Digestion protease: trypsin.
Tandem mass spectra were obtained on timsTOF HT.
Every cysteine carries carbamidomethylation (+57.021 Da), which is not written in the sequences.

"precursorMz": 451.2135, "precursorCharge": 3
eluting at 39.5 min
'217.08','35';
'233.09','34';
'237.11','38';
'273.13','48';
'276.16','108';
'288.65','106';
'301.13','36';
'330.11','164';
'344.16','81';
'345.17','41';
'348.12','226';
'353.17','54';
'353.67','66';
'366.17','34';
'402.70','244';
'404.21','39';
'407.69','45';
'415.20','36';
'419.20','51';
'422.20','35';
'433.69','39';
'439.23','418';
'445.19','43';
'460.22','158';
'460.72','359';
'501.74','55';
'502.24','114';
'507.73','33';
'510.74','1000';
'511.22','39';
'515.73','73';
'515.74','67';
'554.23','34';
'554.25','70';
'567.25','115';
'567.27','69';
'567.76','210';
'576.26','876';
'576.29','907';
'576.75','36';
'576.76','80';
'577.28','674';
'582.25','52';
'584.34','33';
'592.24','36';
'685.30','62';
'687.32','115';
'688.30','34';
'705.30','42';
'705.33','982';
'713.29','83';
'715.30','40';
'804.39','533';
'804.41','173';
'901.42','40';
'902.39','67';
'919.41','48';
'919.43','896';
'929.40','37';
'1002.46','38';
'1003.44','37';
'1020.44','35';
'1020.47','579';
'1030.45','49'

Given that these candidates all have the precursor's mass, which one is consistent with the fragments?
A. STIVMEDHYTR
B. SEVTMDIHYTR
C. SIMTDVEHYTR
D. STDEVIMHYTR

Selected: C, SIMTDVEHYTR. b and y ion matches: 4 for A, 7 for B, 12 for C and 4 for D.

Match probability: 99%
What each peak is:
* 510.74 = y8++
* 705.33 = y5
* 576.29 = y4
* 919.43 = y7
* 576.26 = y9++
* 1020.47 = y8
* 804.39 = y6
* 439.23 = y3
* 402.70 = y6++
* 460.22 = y7++
* 567.25 = y9-H2O++
* 687.32 = y5-H2O
* 288.65 = y4++
* 344.16 = y5-H2O++
* 902.39 = y7-NH3
* 353.17 = y5++
* 273.13 = HY-CO internal
* 445.19 = TDVE internal
* 901.42 = y7-H2O
* 1002.46 = y8-H2O
* 1003.44 = y8-NH3
* 415.20 = b4-H2O
* 301.13 = HY internal
* 422.20 = y3-NH3
* 688.30 = y5-NH3